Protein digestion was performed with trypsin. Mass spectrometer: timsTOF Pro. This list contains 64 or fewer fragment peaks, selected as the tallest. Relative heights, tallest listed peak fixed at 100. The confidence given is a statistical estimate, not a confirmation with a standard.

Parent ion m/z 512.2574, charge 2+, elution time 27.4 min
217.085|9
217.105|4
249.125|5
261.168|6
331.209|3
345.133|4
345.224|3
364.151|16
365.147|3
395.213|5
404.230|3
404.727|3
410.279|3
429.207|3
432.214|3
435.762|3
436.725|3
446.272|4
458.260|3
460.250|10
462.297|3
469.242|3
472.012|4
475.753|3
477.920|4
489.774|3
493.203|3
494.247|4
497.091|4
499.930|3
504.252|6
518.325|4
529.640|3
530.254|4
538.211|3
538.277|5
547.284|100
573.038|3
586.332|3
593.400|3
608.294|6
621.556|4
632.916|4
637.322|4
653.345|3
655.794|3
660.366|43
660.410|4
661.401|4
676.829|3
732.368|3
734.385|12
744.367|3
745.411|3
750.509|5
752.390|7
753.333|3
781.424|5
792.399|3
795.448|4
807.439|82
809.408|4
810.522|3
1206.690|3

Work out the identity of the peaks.
m/z 547.28: y5
m/z 807.44: y7
m/z 660.37: y6
m/z 364.15: b3
m/z 460.25: y4
m/z 217.09: b2
m/z 395.21: y7-H2O²⁺
m/z 530.25: y5-NH3
m/z 331.21: y3

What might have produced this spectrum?
SEFLSEGVR, confident, 99%

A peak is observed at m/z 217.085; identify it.
The ion at m/z 217.085 is b2, corresponding to the first 2 residues (SE), charge 1+.

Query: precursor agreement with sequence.
theoretical_mz=512.2589; error=-3.0 ppm.